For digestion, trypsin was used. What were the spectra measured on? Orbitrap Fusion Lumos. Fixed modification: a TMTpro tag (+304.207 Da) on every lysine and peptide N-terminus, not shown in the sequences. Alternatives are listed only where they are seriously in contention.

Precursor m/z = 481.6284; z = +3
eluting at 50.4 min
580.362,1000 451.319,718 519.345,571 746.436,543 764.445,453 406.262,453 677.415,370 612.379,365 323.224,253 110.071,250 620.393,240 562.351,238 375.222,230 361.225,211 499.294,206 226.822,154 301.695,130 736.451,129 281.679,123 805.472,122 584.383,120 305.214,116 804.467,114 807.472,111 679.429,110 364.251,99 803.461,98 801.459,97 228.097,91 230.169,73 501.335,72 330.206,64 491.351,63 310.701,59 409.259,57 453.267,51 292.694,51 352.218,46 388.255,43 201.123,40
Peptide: TITGSVEK (0.99)
Modified residues: only the fixed ones
Formula: C51[13C]14H113N11[15N]4O20
Monoisotopic mass: 1441.8637 Da
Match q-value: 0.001
Stretches of unproven order: none
Marked peaks: y2 = 580.362 | y1 = 451.319 | b2 = 519.345 | b5-H2O = 746.436 | b5 = 764.445 | b1 = 406.262 | b4 = 677.415 | b3 = 620.393 | y2-H2O = 562.351 | y4-NH3++ = 375.222 | a5 = 736.451 | y2-H2O++ = 281.679 | y5-H2O = 805.472 | cleaved tag = 305.214 | y3 = 679.429 | b2-H2O = 501.335 | a2 = 491.351